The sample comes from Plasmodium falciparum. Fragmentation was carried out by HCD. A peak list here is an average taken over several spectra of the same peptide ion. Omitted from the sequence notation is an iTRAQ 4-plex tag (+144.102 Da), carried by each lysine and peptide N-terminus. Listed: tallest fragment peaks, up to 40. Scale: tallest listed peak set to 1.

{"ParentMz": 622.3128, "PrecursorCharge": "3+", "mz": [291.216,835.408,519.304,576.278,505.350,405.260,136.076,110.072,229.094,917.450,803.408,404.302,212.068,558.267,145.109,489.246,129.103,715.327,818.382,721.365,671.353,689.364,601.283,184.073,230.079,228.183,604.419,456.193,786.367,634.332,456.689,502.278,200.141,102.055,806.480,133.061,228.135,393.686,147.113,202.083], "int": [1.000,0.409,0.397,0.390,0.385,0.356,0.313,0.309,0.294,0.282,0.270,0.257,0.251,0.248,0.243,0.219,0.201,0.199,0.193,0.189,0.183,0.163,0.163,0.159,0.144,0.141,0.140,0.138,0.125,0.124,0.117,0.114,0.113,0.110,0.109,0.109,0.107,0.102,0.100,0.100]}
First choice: TNESINNINSDNNK (high)
Identified fragments:
102.06	imm. E
145.11	intact tag
184.07	internal-NS-18
200.14	internal-IN-28
202.08	internal-NS
228.14	internal-IN
229.09	internal-NN
230.08	internal-DN
291.22	y1
405.26	y2
489.25	b3
502.28	y3-17
519.30	y3
558.27	b4-18
576.28	b4
634.33	y4
671.35	b5-18
689.36	b5
721.37	y5
803.41	b6
818.38	y6-17
835.41	y6
917.45	b7